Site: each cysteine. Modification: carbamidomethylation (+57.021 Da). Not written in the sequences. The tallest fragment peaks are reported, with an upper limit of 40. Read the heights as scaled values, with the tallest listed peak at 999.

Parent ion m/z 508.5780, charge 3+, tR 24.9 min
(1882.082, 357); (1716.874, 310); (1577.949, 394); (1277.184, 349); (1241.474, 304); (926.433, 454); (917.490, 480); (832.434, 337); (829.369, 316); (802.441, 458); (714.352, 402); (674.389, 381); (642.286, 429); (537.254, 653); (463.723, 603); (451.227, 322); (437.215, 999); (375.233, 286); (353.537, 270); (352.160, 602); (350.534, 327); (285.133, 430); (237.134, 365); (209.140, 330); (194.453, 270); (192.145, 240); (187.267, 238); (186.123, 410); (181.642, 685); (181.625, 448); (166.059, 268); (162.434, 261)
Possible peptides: {"DVHVFPDSDHSIR": 0.99}
Modified residues: none
Formula: C66H98N20O22
Error: -2.8 ppm
Matched intensity: 36%
Bonds covered: 7 of 12
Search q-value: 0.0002
From protein: Dipeptidyl aminopeptidase B (DAP2, P18962)
Residues whose order the peaks leave open: D1-V2, S8-H10, S11-R13
Ion assignments:
352.16 b3+
375.23 y3+
437.22 y11+++
451.23 b4+
463.72 y8++
537.25 y9++
714.35 y6+
829.37 y7+
926.43 y8+

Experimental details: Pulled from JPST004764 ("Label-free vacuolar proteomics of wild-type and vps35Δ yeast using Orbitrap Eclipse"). The sample was obtained from Saccharomyces cerevisiae. Recorded for this sample: strain: BY4741; material: isolated vacuoles; genotype: wild type; time: stationary phase. The proteins had been digested by trypsin. These are HCD spectra acquired on Orbitrap Eclipse.